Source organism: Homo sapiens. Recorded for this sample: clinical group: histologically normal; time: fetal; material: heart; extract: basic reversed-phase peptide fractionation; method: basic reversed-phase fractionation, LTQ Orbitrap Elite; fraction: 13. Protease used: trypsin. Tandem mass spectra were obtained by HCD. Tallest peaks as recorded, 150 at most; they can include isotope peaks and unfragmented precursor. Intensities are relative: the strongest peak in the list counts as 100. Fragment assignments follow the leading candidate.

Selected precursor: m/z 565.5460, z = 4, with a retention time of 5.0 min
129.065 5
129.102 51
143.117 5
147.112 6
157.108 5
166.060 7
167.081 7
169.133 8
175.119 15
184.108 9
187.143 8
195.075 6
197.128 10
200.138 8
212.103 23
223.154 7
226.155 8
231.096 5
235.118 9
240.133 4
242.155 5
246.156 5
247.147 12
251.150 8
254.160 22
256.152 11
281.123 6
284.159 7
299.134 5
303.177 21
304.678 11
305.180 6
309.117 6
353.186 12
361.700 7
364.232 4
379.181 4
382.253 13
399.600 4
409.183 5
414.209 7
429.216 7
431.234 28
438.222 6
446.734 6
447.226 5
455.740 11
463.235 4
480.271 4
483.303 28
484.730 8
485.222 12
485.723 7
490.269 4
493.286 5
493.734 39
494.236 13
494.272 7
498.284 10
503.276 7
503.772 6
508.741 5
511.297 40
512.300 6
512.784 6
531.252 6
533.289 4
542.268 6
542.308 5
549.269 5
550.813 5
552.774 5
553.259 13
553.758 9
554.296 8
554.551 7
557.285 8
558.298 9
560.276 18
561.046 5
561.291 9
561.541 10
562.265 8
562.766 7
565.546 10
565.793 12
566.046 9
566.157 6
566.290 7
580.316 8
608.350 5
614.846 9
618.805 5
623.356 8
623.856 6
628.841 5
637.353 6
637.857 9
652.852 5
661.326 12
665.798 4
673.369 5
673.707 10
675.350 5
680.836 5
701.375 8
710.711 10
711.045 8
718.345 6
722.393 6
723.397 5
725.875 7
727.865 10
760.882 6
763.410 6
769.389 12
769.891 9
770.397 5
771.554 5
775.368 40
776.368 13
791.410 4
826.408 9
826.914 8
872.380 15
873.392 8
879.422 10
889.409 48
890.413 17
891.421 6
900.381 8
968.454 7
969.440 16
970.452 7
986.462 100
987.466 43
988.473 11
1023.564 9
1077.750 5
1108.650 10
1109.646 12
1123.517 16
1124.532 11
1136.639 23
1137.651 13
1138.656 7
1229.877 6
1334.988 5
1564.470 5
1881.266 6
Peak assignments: y1 +R (175.119); y2 +A (246.156); y3 +G (303.177); y4 +Q (431.234); y5 +E (560.276); y6 +T (661.326); y7 +G (718.345); y8 +G (775.368); y9 +N (889.409); y10 +P (986.462); y10(2+) (493.734); y11 +H (1123.517); y11(2+) (562.265); y12(2+) +L (618.805); y13(2+) +I (675.350); y14(2+) +T (725.875); y15(2+) +S (769.389); y16(2+) +N (826.408); b2 +RP (254.160); b3 +K (382.253); b4 +E (511.297); b4(2+) (256.152); b5 +P (608.350); b5(2+) (304.678); b6 +N (722.393); b6(2+) (361.700); b8(2+) +ST (455.740); b9 +I (1023.564); b10 +L (1136.639); b11(2+) +H (637.353); y1-H2O (157.108); y4-NH3 (414.209); y5-H2O (542.268); y8-H2O(2+) (379.181); y9-NH3 (872.380); y10-H2O (968.454); y10-NH3 (969.440); y10-H2O(2+) (484.730); y10-NH3(2+) (485.222); y11-H2O(2+) (553.259); b4-H2O (493.286); b4-NH3 (494.272); b4-H2O(2+) (247.147); b6-NH3(2+) (353.186); b7-H2O (791.410); b8-H2O(2+) (446.734); b8-NH3(2+) (447.226); b9-H2O(2+) (503.276); b11-NH3(2+) (628.841); a4 (483.303); a10 (1108.650); precursor-H2O(4+) (561.046); precursor-NH3(4+) (561.291); precursor(4+) (565.546); int GA (129.065); int PN-CO (184.108); int PN (212.103); int LH-CO (223.154); int PK (226.155); int TE (231.096); int HP (235.118); int LH (251.150); int PNS-H2O (281.123); int PNS (299.134); int ILH (364.232); int PKEPN (566.290); b5(2+) M+1 (305.180); y10-NH3(2+) M+1 (485.723); y10(2+) M+1 (494.236); b4 M+1 (512.300); y11-H2O(2+) M+1 (553.758); precursor-NH3(4+) M+1 (561.541); y11(2+) M+1 (562.766); precursor(4+) M+1 (565.793); precursor(4+) M+2 (566.046); b11(2+) M+1 (637.857); b6 M+1 (723.397); y15(2+) M+1 (769.891); y15(2+) M+2 (770.397); y8 M+1 (776.368); y16(2+) M+1 (826.914); y9 M+1 (890.413); y9 M+2 (891.421); y10 M+1 (987.466); y10 M+2 (988.473); a10 M+1 (1109.646); b10 M+1 (1137.651); b10 M+2 (1138.656)
Possible identities: {"RPKEPNSTILHPNGGTEQGAR": "confident"}
PTMs: none
Matched intensity: 71%
Backbone bonds with an ion: 19 of 20
Protein match: Plasma membrane ascorbate-dependent reductase CYBRD1 (CYBRD1, Q53TN4)
Species: Homo sapiens
Residues the ladder does not order: R1-P2